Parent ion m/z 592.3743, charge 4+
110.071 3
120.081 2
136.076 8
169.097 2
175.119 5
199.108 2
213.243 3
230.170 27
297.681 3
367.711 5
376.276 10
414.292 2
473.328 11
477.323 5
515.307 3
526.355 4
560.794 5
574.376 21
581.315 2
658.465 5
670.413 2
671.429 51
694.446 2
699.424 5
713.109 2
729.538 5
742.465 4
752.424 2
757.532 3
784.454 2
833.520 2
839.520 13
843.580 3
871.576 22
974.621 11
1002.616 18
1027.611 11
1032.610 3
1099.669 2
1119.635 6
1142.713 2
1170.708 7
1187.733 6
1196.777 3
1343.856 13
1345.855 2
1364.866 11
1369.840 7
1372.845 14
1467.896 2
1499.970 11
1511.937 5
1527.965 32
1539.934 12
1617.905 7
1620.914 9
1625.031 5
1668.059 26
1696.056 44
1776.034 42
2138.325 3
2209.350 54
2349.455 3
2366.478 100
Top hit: [TMT6plex]-AK[TMT6plex]VNMPAK[TMT6plex]PAPPTK[TMT6plex], probability 0.99
Mods: a TMT 6/10/11-plex tag on the N-terminus, a TMT 6/10/11-plex tag on K2, a TMT 6/10/11-plex tag on K8 and a TMT 6/10/11-plex tag on K14
Chemical formula: C97[13C]16H192N22[15N]4O25S
Theoretical neutral mass: 2365.4691 Da
Error: -0.4 ppm
Cleavages seen: 12 of 13
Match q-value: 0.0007
Protein match: Cytoskeleton-associated protein 5 (CKAP5, Q14008)
Residues: 1076-1089
Neutral mass: 2365.468 Da
Order not fixed by the main ion series: A1-K2
Assigned peaks: 230.170: intact tag; 376.276: y1+; 477.323: y2+; 526.355: PAK[TMT6plex] internal; 574.376: y3+; 658.465: b2+; 671.429: y4+; 694.446: PAK[TMT6plex]PA internal; 729.538: a3+; 742.465: y5+; 757.532: b3+; 839.520: y6+; 843.580: a4+; 871.576: b4+; 974.621: a5+; 1002.616: b5+; 1099.669: b6+; 1142.713: a7+; 1170.708: b7+; 1196.777: y7+; 1364.866: y9+; 1499.970: a8+; 1527.965: b8+; 1625.031: b9+; 1668.059: a10+; 1696.056: b10+; 2366.478: precursor+

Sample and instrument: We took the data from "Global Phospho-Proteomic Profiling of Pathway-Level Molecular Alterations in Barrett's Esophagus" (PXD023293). Sample species: Homo sapiens. Sample details: material: esophageal biopsy; multiplexed: Barrett's esophagus, paired adjacent normal and non-Barrett's control biopsies. Peptides were produced with trypsin as the protease. Instrument for these spectra: Q Exactive HF-X. The peak lists were processed by MaxQuant, which moves fragments of known charge to their 1+ m/z.